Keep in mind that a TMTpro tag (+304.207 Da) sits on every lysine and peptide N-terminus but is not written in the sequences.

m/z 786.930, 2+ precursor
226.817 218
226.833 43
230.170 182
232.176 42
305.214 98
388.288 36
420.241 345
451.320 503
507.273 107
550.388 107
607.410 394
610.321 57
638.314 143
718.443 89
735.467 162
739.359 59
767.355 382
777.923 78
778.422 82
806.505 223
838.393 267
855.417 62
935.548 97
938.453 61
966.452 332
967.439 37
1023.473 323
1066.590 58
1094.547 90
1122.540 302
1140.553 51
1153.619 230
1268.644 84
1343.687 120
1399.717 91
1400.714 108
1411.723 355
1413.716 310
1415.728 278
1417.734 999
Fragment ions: 451.32 y1 +K | 550.39 y2 +V | 607.41 y3 +G | 735.47 y4 +Q | 806.51 y5 +A | 935.55 y6 +E | 1066.59 y7 +M | 1153.62 y8 +S | 420.24 b1 +D | 507.27 b2 +S | 638.31 b3 +M | 767.36 b4 +E | 838.39 b5 +A | 966.45 b6 +Q | 1023.47 b7 +G | 1122.54 b8 +V | 718.44 y4-NH3 | 610.32 a3 | 739.36 a4 | 938.45 a6 | 1094.55 a8 | 777.92 prec-H2O++ | 778.42 prec-NH3++ | 305.21 tag ion
Interpretation: DSMEAQGVK
Match probability: 0.99
Competing matches: none close
Modified residues: only the fixed ones
Elemental formula: C54[13C]14H115N13[15N]4O22S
Monoisotopic mass: 1571.8474 Da
Backbone bonds with an ion: 8 of 8
Order not fixed by the main ion series: none

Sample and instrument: Protease: trypsin. Recorded on Orbitrap Fusion Lumos.